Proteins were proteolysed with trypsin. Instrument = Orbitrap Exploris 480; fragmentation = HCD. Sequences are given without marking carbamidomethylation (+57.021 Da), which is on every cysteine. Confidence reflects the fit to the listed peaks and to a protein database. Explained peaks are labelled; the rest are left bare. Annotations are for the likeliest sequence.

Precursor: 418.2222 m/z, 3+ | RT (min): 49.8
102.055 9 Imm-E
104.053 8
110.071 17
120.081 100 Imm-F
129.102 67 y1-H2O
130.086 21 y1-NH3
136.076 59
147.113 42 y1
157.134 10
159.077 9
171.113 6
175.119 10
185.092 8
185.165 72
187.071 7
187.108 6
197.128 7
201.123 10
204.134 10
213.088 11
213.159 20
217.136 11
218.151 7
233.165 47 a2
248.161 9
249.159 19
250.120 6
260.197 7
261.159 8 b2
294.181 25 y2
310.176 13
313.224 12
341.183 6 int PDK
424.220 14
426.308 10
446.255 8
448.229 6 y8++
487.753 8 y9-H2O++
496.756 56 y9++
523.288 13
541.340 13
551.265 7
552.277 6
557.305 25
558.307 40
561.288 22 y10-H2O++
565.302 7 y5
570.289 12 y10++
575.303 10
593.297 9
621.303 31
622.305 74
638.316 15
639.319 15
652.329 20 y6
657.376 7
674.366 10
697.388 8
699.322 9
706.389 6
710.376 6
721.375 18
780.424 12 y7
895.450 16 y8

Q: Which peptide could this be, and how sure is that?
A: IFPDKSAAEFK 99%

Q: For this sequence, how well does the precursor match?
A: The computed m/z is 418.2239; the error is therefore -4.1 ppm.

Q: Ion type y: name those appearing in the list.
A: y1, y2, y5, y6, y7, y8, y9 and y10.

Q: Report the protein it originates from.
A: Stage V sporulation protein D (spoVD_2, A0A6N2X2L3, Bacteroides intestinalis), residues 108 to 118; number of other genes with the same peptide: 4.

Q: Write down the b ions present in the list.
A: b2.